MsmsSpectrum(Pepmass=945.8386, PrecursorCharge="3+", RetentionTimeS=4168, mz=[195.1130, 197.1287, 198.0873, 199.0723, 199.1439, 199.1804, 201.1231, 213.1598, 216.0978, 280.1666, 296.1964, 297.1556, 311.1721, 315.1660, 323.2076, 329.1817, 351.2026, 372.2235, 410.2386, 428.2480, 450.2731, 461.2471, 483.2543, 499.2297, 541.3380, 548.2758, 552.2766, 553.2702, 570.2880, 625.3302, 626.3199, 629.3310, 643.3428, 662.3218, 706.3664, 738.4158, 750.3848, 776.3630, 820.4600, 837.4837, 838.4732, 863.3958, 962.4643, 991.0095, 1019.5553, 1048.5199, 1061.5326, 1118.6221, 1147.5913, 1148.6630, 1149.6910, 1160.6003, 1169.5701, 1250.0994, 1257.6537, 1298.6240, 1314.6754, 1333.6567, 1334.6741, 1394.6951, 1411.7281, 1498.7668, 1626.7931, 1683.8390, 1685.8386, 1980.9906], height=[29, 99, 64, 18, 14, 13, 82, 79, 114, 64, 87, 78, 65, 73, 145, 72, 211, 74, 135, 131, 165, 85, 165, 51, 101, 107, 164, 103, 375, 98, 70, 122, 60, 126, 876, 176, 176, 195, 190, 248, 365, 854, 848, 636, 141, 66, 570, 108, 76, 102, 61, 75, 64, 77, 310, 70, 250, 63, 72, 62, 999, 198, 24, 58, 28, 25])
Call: LVNTLNTVPSLGQSPGPVVVSNNSSAQR (prob. 99%)
Modified residues: none | Formula: C120H203N37O42 | Theoretical neutral mass: 2834.4886 Da | Mass error: +1.9 ppm | Cleavages seen: 17 of 27 | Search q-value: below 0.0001 | From protein: Pogo transposable element with ZNF domain (Pogz, Q8BZH4) | Species: Mus musculus
Fragment annotation: 461.2471 [y4], 548.2758 [y5], 662.3218 [y6], 776.3630 [y7], 863.3958 [y8], 962.4643 [y9], 1061.5326 [y10], 1160.6003 [y11], 1257.6537 [y12], 629.3310 [y12(2+)], 1314.6754 [y13], 1411.7281 [y14], 706.3664 [y14(2+)], 1498.7668 [y15], 1683.8390 [y17], 991.0095 [y20(2+)], 213.1598 [b2], 428.2480 [b4], 541.3380 [b5], 1394.6951 [y14-NH3], 410.2386 [b4-H2O], 738.4158 [b7-H2O], 837.4837 [b8-H2O], 838.4732 [b8-NH3], 197.1287 [internal VP], 198.0873 [internal NT-H2O], 199.1439 [internal VV], 201.1231 [internal TV], 216.0978 [internal NT], 296.1964 [internal PVV], 297.1556 [internal VNT-H2O], 311.1721 [internal NTL-H2O], 315.1660 [internal VNT], 329.1817 [internal NTL], 351.2026 [internal PGPV], 450.2731 [internal PGPVV], 483.2543 [internal PSLGQ], 570.2880 [internal PSLGQS]

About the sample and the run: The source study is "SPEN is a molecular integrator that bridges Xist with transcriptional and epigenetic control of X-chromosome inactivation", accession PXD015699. The analysed material came from Mus musculus. Sample details: material: nuclear extract; extract: GFP-trap immunoprecipitate. Enzyme: trypsin. Spectra were acquired by HCD fragmentation; the instrument was Q Exactive HF-X.